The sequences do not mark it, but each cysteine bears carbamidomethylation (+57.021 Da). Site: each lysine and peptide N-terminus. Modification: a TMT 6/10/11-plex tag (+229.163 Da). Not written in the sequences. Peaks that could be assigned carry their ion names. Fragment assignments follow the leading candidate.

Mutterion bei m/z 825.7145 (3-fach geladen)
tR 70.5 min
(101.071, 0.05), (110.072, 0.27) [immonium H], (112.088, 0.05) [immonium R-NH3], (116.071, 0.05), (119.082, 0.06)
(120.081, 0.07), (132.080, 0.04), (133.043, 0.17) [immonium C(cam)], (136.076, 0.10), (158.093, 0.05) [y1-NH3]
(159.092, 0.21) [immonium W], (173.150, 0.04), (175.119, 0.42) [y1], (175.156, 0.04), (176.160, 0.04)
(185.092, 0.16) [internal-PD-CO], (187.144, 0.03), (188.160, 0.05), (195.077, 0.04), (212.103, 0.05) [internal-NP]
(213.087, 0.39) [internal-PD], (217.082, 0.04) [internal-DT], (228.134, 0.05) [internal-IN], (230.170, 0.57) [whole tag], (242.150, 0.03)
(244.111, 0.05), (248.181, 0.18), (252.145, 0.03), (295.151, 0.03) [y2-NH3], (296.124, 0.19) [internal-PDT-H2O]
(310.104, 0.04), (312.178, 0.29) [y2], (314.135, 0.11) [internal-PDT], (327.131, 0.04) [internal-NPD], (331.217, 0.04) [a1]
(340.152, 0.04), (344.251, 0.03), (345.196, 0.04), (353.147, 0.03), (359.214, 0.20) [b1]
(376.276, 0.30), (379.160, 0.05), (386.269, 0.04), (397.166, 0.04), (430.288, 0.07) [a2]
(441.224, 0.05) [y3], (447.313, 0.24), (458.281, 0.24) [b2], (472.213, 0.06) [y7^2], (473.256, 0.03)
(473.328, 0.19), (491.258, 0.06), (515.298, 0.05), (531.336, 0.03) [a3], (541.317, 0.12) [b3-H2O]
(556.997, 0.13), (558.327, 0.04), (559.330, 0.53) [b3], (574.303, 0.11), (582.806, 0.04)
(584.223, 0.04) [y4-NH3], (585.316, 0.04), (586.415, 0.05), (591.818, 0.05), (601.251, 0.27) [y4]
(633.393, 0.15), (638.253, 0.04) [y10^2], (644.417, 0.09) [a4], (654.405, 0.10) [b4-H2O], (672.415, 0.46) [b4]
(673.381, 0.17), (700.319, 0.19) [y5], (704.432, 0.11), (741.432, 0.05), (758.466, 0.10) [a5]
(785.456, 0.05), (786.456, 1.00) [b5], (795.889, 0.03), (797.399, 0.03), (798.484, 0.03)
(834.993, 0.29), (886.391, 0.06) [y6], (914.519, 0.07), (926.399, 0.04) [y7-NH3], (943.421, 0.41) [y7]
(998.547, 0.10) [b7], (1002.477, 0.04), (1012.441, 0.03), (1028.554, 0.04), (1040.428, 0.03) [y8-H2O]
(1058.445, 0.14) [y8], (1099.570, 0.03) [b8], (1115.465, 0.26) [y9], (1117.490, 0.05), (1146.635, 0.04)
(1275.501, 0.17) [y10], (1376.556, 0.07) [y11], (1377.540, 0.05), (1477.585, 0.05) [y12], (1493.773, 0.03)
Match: EVTINPDTTCGN[Deamidated]GWVCEHR
Match confidence: 0.99
Error: +2.4 ppm; Backbone bonds with an ion: 17 of 18

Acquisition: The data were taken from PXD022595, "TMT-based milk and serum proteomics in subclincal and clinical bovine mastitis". Species sampled: Bos taurus. Digested with trypsin. The mass spectrometer used for acquisition was Q Exactive.